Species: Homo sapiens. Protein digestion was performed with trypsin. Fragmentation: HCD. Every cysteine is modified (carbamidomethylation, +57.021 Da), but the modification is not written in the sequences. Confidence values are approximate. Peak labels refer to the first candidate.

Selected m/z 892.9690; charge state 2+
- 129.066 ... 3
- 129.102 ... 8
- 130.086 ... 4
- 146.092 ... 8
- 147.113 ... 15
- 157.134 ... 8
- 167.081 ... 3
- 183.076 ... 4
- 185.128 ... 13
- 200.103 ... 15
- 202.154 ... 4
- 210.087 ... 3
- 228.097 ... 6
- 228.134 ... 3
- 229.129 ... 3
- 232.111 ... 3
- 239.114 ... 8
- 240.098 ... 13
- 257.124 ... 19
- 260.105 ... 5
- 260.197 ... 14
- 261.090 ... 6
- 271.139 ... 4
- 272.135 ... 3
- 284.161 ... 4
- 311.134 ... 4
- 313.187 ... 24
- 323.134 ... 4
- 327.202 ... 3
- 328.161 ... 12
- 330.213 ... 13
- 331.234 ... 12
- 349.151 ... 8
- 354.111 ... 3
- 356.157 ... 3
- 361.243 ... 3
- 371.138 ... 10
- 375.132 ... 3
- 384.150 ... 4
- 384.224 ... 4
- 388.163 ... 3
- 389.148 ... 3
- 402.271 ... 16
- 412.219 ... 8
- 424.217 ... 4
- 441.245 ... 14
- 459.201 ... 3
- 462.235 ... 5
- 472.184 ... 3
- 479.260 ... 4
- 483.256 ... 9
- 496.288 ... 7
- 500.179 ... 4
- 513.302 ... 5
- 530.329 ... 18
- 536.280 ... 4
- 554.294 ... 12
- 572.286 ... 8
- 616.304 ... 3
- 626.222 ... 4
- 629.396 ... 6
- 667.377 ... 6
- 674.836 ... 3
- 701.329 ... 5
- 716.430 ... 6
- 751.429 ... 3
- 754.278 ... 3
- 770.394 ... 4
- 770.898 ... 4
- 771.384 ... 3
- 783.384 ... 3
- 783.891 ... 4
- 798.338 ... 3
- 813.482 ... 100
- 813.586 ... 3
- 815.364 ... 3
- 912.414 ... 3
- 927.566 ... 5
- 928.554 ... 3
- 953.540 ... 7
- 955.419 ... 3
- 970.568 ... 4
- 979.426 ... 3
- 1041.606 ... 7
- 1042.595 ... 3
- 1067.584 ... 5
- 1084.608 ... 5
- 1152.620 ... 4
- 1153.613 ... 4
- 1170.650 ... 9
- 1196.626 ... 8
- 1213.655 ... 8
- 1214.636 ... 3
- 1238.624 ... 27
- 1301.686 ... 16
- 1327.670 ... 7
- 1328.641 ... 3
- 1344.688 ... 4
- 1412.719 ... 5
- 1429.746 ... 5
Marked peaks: y1 = 147.11; y2 = 260.20; y3 = 331.23; y4 = 402.27; y5 = 530.33; y6 = 629.40; y7 = 716.43; y8 = 813.48; y9 = 970.57; y10 = 1084.61; y11 = 1213.66; y12 = 1344.69; b2 = 185.13; b3 = 313.19; b4 = 441.25; b5 = 572.29; b6 = 701.33; b7 = 815.36; y1-H2O = 129.10; y1-NH3 = 130.09; y5-NH3 = 513.30; y9-NH3 = 953.54; y10-NH3 = 1067.58; y11-NH3 = 1196.63; y12-NH3 = 1327.67; b4-NH3 = 424.22; b7-NH3 = 798.34; a2 = 157.13; int(AQ) = 200.10; int(VQ) = 228.13; int(QQ-CO) = 229.13; int(QM-CO) = 232.11; int(QQ) = 257.12; int(QM) = 260.11; int(ME) = 261.09; int(QAA) = 271.14; int(NR[Deamidated]) = 272.14; int(PSV) = 284.16; int(AQQ) = 328.16; int(QME-H2O) = 371.14; int(MEN) = 375.13; int(QAAL) = 384.22; int(QQM) = 388.16; int(QME) = 389.15; int(PSVQ) = 412.22; int(AQQM) = 459.20; int(PSVQA) = 483.26; int(PSVQAA) = 554.29
Interpretation: LAQQMENR[Deamidated]PSVQAALK, probability 0.99
Modified residues: citrullination on R8
Molecular formula: C75H129N23O25S
Theoretical neutral mass: 1783.9251 Da
Mass error: -0.9 ppm
Cleavages seen: 14 of 15
From protein: Chromatin target of PRMT1 protein (CHTOP, Q9Y3Y2)
Residues: 55-70
Species: Homo sapiens
Precursor neutral mass: 1783.923 Da